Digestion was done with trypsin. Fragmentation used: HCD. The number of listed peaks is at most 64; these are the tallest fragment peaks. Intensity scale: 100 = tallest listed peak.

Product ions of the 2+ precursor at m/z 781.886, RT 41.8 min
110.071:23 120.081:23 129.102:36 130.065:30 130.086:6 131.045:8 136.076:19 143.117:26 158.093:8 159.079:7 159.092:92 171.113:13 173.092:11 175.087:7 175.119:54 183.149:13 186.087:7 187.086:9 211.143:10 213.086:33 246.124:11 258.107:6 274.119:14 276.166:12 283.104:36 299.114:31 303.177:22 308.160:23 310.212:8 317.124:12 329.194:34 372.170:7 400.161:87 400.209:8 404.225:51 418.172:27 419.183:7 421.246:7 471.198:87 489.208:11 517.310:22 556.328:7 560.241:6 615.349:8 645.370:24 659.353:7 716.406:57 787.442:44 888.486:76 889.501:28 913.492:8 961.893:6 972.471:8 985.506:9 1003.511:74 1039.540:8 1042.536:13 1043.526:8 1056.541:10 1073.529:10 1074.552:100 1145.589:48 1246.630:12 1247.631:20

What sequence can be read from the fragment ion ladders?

The precursor at m/z 781.886 with charge 2+ has a neutral mass of 1561.757 Da.

y series (read from the C-terminus; start 19.018, water plus a proton):
y1 175.119: +156.101 = R
y2 303.177: +128.058 = Q
y3 404.225: +101.048 = T
y4 517.310: +113.085 = L/I
y5 645.370: +128.060 = Q
y6 716.406: +71.036 = A
y7 787.442: +71.036 = A
y8 888.486: +101.044 = T
y9 1003.511: +115.025 = D
y10 1074.552: +71.041 = A
y11 1145.589: +71.037 = A
y12 1246.630: +101.041 = T
From the last y ion to the intact peptide (MH+): 316.13 = a gap, perhaps C(+57.02) + R

The b series is read from the N-terminus and starts from a proton (1.007):
b1 131.045: +130.038 = S with the terminal +43.01
b2 317.124: +186.079 = W
b3 418.172: +101.048 = T
b4 489.208: +71.036 = A
b5 560.241: +71.033 = A

Answer: the peptide is [Carbamyl]-SWTAADTAAQITQR, with calculated mass 1561.748 Da. The masses do not tell L from I, so that choice is not read from the ladders.

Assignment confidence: good, 90%
Explained peaks: 131.045 [b1] | 158.093 [y1-NH3] | 159.092 [imm. W] | 173.092 [internal TA] | 175.119 [y1] | 258.107 [internal AAD] | 299.114 [b2-H2O] | 303.177 [y2] | 317.124 [b2] | 400.161 [b3-H2O] | 404.225 [y3] | 418.172 [b3] | 471.198 [b4-H2O] | 489.208 [b4] | 517.310 [y4] | 560.241 [b5] | 645.370 [y5] | 716.406 [y6] | 787.442 [y7] | 888.486 [y8] | 985.506 [y9-H2O] | 1003.511 [y9] | 1056.541 [y10-H2O] | 1074.552 [y10] | 1145.589 [y11] | 1246.630 [y12]